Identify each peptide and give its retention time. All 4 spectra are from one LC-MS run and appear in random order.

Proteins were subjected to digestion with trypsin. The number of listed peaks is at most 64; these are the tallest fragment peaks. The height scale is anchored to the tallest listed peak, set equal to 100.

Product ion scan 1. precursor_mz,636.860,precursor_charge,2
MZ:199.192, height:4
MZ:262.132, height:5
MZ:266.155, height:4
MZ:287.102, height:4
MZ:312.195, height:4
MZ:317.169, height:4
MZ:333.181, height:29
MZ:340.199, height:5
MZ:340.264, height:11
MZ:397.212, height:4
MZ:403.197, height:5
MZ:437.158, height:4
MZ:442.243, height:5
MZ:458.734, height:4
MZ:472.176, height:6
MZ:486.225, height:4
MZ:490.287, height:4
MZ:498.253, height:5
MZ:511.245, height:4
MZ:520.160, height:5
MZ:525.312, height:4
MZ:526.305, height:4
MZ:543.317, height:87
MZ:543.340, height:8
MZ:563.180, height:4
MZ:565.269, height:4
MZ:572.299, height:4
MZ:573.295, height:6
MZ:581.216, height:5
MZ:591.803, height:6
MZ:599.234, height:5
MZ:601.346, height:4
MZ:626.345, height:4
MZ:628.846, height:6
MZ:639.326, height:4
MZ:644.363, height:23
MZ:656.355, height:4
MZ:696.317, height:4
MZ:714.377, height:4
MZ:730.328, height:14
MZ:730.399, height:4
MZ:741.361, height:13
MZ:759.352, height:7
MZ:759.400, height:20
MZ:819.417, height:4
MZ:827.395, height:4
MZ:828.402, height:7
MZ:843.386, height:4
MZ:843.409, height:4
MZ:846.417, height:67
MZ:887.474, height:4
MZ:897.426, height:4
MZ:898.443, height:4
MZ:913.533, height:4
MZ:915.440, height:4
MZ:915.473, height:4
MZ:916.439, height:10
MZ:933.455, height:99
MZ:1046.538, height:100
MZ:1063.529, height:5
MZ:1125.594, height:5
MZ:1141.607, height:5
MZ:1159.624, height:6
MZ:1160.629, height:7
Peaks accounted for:
m/z 333.18: y3
m/z 543.32: y5
m/z 644.36: y6
m/z 759.40: y7
m/z 846.42: y8
m/z 933.46: y9
m/z 1046.54: y10
m/z 1159.62: y11
m/z 340.26: b3
m/z 730.40: b7
m/z 525.31: y5-H2O
m/z 626.35: y6-H2O
m/z 828.40: y8-H2O
m/z 915.44: y9-H2O
m/z 916.44: y9-NH3
m/z 1141.61: y11-H2O
m/z 312.20: int. TPI
m/z 397.21: int. PIEG
m/z 1160.63: y11 13C
Top hit: LLLSSDTPIEGK
Certainty: 99%
Alternative assignments: n/a
RT: 10.2 min

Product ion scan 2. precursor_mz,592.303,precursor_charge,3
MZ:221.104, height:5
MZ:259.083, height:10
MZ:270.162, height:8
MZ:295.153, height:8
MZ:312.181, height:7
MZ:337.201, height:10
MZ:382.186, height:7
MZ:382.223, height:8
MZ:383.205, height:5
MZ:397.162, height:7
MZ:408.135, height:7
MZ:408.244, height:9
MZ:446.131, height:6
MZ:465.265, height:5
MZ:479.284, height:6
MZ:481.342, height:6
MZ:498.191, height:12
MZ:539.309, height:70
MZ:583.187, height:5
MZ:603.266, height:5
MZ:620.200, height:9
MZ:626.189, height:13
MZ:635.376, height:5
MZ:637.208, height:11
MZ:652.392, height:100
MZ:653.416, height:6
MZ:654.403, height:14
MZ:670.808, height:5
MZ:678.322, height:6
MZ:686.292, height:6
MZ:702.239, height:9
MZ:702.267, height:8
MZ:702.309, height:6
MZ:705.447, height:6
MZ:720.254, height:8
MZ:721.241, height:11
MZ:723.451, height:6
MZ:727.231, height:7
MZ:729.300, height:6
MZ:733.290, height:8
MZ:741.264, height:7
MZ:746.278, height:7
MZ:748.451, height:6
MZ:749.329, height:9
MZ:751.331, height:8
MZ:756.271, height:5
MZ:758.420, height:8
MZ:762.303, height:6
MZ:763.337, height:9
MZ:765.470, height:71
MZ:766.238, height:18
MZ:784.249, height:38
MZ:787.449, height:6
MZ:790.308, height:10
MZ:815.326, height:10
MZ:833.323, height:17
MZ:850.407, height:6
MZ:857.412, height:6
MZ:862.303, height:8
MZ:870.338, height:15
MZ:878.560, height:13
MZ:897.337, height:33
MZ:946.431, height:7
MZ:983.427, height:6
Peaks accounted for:
m/z 312.18: y2
m/z 539.31: y5
m/z 652.39: y6
m/z 765.47: y7
m/z 878.56: y8
m/z 626.19: b5
m/z 727.23: b6
m/z 784.25: b7
m/z 897.34: b8
m/z 295.15: y2-NH3
m/z 465.27: y4-NH3
m/z 748.45: y7-NH3
m/z 720.25: b7-CH4SO
m/z 766.24: b7-H2O
Top hit: M(ox)TM(ox)DDTGLLLIGGLHR
Certainty: 99%
Alternative assignments: n/a
RT: 13.2 min

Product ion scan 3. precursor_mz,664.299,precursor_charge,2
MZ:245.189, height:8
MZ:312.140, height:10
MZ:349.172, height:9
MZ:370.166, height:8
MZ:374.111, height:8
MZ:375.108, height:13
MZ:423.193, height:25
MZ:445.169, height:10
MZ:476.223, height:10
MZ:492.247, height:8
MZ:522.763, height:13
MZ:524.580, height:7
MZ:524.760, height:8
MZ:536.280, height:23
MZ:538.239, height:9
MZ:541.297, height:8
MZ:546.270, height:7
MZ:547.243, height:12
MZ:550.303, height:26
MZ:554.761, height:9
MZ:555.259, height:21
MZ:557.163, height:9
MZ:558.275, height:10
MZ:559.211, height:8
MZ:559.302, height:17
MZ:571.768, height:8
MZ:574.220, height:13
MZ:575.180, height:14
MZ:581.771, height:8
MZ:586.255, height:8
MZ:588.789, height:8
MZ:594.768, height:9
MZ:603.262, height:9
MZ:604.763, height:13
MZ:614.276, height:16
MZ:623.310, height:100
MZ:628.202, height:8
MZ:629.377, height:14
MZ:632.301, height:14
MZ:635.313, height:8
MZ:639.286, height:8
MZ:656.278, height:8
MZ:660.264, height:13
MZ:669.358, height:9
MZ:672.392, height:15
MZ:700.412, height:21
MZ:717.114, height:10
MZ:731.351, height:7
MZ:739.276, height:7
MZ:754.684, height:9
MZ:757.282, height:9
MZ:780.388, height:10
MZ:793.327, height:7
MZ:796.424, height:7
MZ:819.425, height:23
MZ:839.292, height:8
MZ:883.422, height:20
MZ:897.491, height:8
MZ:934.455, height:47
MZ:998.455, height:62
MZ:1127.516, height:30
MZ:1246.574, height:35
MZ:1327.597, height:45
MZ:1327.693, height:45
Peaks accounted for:
m/z 423.19: y3
m/z 536.28: y4
m/z 623.31: y5
m/z 883.42: y7
m/z 998.46: y8
m/z 445.17: b4
m/z 672.39: y6-CH4SO
m/z 934.46: y8-CH4SO
m/z 554.76: y9-H2O 2+
m/z 575.18: b5-NH3
m/z 632.30: parent-CH4SO 2+
m/z 1327.60: parent
Top hit: SNQDM(ox)LSIM(ox)EK
Certainty: 99%
Alternative assignments: n/a
RT: 5.6 min

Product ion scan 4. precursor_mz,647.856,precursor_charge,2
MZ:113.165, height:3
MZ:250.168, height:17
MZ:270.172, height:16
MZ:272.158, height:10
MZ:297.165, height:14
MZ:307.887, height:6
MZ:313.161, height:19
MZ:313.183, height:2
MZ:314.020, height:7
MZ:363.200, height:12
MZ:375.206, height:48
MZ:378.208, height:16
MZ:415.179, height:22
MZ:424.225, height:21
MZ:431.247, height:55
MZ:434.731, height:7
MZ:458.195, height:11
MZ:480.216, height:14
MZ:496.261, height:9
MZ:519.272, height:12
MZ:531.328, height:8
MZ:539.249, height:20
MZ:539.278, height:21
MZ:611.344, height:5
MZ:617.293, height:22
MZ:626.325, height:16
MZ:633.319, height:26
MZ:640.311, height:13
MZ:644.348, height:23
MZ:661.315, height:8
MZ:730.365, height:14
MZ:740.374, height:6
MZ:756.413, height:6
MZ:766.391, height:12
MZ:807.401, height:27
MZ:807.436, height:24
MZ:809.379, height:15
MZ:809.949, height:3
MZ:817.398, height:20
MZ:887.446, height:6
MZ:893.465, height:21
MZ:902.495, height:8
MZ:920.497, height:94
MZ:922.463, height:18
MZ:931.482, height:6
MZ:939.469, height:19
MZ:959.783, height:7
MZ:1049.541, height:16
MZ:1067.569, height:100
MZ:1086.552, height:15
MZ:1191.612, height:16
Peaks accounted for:
m/z 431.25: y3
m/z 644.35: y5
m/z 807.40: y6
m/z 920.50: y7
m/z 1067.57: y8
m/z 375.21: b3
m/z 424.23: int. FLY
Top hit: NLFLYNVFHK
Certainty: 95%
Alternative assignments: n/a
RT: 14.1 min